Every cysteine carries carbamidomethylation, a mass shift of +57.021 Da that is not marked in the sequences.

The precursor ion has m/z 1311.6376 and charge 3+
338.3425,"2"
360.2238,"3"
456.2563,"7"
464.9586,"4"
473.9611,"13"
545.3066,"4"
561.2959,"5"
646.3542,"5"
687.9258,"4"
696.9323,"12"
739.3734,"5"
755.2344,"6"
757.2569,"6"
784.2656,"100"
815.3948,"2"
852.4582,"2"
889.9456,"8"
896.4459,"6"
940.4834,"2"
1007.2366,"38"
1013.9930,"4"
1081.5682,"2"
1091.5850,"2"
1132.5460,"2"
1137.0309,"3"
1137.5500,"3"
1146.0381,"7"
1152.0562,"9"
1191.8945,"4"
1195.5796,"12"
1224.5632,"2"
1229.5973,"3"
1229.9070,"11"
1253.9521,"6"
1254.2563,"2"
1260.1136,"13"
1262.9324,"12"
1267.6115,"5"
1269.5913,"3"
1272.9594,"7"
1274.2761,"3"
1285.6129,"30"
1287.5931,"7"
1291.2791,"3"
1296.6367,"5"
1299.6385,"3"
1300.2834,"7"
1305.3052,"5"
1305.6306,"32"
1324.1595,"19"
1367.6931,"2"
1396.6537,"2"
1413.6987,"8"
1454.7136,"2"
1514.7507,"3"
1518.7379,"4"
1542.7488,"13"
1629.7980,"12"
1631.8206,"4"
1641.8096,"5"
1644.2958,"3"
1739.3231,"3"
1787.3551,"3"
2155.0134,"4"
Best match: DLARPGEITQSQAFDFEFTHVEKPYESYTGQNVK picked at isotope +1 90%
PTMs: none | Explained intensity: 46% | Backbone bonds with an ion: 19 of 33 | Measured neutral mass: 3931.891 Da (M+1 peak) | Residues whose order the peaks leave open: L2-R4, P5-E7, T9-Q10, S11-Q12, F16-E17, F18-T19, P24-E26, S27-Y28, G30-Q31, N32-K34
Annotated peaks:
338.3425,"2" [none]
360.2238,"3" [y3]
456.2563,"7" [b4]
464.9586,"4" [none]
473.9611,"13" [none]
545.3066,"4" [y5]
561.2959,"5" [none]
646.3542,"5" [y6]
687.9258,"4" [none]
696.9323,"12" [none]
739.3734,"5" [b7]
755.2344,"6" [none]
757.2569,"6" [none]
784.2656,"100" [none]
815.3948,"2" [b15(2+)]
852.4582,"2" [b8]
889.9456,"8" [y15(2+)]
896.4459,"6" [y8]
940.4834,"2" [none]
1007.2366,"38" [none]
1013.9930,"4" [y17(2+)]
1081.5682,"2" [b10]
1091.5850,"2" [none]
1132.5460,"2" [none]
1137.0309,"3" [b20-H2O(2+)]
1137.5500,"3" [none]
1146.0381,"7" [b20(2+)]
1152.0562,"9" [y19(2+)]
1191.8945,"4" [none]
1195.5796,"12" [b21(2+)]
1224.5632,"2" [none]
1229.5973,"3" [none]
1229.9070,"11" [none]
1253.9521,"6" [none]
1254.2563,"2" [none]
1260.1136,"13" [b22(2+)]
1262.9324,"12" [none]
1267.6115,"5" [y11-H2O]
1269.5913,"3" [none]
1272.9594,"7" [y33(3+)]
1274.2761,"3" [none]
1285.6129,"30" [y11]
1287.5931,"7" [none]
1291.2791,"3" [none]
1296.6367,"5" [b12]
1299.6385,"3" [none]
1300.2834,"7" [none]
1305.3052,"5" [prec-H2O(3+)]
1305.6306,"32" [prec-NH3(3+)]
1324.1595,"19" [b23(2+)]
1367.6931,"2" [b13]
1396.6537,"2" [y12-NH3]
1413.6987,"8" [y12]
1454.7136,"2" [none]
1514.7507,"3" [b14]
1518.7379,"4" [b26(2+)]
1542.7488,"13" [y13]
1629.7980,"12" [b15]
1631.8206,"4" [none]
1641.8096,"5" [y14]
1644.2958,"3" [none]
1739.3231,"3" [none]
1787.3551,"3" [none]
2155.0134,"4" [none]

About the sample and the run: This sample is of Homo sapiens origin. Cleavage enzyme: trypsin. Precursors were fragmented using HCD.